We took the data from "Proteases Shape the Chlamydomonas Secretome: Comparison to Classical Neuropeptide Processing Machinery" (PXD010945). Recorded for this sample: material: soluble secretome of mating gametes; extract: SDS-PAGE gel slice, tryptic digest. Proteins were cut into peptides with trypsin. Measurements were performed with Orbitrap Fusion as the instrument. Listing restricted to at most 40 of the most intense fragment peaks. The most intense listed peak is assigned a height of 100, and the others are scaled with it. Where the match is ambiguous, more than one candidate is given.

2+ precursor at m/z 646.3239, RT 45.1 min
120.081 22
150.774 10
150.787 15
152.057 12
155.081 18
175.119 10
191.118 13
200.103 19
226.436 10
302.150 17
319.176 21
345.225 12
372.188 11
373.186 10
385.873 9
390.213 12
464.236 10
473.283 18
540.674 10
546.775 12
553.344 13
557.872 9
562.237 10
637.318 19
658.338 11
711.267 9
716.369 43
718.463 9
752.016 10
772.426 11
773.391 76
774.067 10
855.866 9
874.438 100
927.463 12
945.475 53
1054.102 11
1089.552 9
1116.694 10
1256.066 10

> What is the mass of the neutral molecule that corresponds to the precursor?
(m/z − 1.00728) × 2 = 1290.633 Da.

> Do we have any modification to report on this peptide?
None.

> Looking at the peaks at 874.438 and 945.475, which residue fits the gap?
Observed difference: 71.037. Matching residue: alanine (A). Residue mass: 71.037.

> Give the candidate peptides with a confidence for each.
GAAFATGGADQAVR (secure)

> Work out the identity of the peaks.
- immonium F, 120.081
- y1+, 175.119
- b3+, 200.103
- y3+, 345.225
- y10-H2O++, 464.236
- y4+, 473.283
- y11++, 546.775
- precursor-H2O++, 637.318
- y7+, 716.369
- y8+, 773.391
- y9+, 874.438
- y10-H2O+, 927.463
- y10+, 945.475

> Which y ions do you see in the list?
y1, y3, y4, y7, y8, y9, y10 and y11.

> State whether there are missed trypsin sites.
Count: 0.

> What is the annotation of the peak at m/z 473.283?
The peak at m/z 473.283 is assigned to y4+, which represents the last 4 residues (QAVR), charge 1+.